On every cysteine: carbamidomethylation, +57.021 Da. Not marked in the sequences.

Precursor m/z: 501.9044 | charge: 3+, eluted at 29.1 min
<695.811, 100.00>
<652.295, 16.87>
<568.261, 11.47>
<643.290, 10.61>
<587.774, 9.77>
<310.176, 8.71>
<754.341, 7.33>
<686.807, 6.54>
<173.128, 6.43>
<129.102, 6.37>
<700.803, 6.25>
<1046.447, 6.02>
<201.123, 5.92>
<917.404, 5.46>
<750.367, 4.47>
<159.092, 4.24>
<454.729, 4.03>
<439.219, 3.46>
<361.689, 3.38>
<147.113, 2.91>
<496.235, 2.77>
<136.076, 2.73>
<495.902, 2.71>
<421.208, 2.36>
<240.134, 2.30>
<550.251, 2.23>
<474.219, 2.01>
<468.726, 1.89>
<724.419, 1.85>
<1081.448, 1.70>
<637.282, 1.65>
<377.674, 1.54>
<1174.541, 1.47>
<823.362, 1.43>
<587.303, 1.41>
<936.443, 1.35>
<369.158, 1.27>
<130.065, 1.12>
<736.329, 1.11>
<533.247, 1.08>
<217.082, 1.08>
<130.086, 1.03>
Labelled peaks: y1-H2O = 129.102, y1-NH3 = 130.086, immonium Y = 136.076, y1 = 147.113, immonium W = 159.092, a2 = 173.128, b2 = 201.123, int SE = 217.082, y2 = 310.176, y5-NH3^2 = 369.158, y5^2 = 377.674, y3-H2O = 421.208, y3 = 439.219, b7^2 = 468.726, int SEKE = 474.219, p-H2O^3 = 495.902, p-H2O^3 isotope = 496.235, b8^2 = 533.247, y4-H2O = 550.251, y4 = 568.261, b5 = 587.303, y8^2 = 587.774, y9-H2O^2 = 643.290, y9^2 = 652.295, y10-H2O^2 = 686.807, y10^2 = 695.811, y5-H2O = 736.329, b6 = 750.367, y5 = 754.341, y6 = 917.404, b7 = 936.443, y7 = 1046.447, y8 = 1174.541
What it could be: {"LSEKEYWEEYK": 0.99}
Mods: none; Error: -1.0 ppm; Cleavages seen: 10 of 10; Measured neutral mass: 1502.691 Da; Order taken from the database: none

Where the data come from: Experimental condition: run type: standard. Fragment ions were generated by HCD. These are synthetic peptides, not a digest.